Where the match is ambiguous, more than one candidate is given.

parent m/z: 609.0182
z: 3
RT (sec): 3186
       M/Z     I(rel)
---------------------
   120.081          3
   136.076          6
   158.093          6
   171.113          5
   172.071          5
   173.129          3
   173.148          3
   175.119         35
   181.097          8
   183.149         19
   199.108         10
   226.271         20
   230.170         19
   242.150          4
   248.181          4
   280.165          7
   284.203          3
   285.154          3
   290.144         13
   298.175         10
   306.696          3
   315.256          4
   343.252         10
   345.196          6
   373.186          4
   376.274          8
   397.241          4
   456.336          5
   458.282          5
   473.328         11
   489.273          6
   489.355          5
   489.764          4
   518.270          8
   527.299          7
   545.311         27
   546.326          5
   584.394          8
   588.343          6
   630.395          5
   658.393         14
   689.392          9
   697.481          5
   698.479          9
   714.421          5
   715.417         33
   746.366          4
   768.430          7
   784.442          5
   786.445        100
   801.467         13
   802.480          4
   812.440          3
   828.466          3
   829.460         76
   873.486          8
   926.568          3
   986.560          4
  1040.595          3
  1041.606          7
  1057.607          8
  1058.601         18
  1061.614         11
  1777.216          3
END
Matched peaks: {"y1 +R": 175.119, "y5": 489.273, "y6 +V": 588.343, "y7 +T": 689.392, "y8 +P": 786.445, "b1 +[TMT6plex]-D": 345.196, "b2 +L": 458.282, "b3 +S": 545.311, "b4 +I": 658.393, "b5 +G": 715.417, "b6 +N": 829.460, "y1-NH3": 158.093, "y4-NH3": 373.186, "y8-H2O": 768.430, "b3-H2O": 527.299, "b6-NH3": 812.440, "a6": 801.467, "int(IG)": 171.113, "int(GN)": 172.071, "int(PT-H2O)": 181.097, "int(PT)": 199.108, "int(PTV-H2O)": 280.165, "int(IGN)": 285.154, "int(PTV)": 298.175, "int(PTVV)": 397.241, "tag ion": 230.170}
Match: [TMT6plex]-DLSIGNPIPTVVSGAR (confident, 99%)
Precursor mass error: +1.1 ppm
Share of listed intensity explained: 63%
Bonds covered: 11 of 15

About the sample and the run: The sample is from Homo sapiens. Sample details: strain: SaOS-2; material: osteosarcoma cells; tmt mix: MST4 overexpression and empty vector control, three replicates each. For digestion, trypsin was used. Instrument = Orbitrap Fusion; fragmentation = HCD.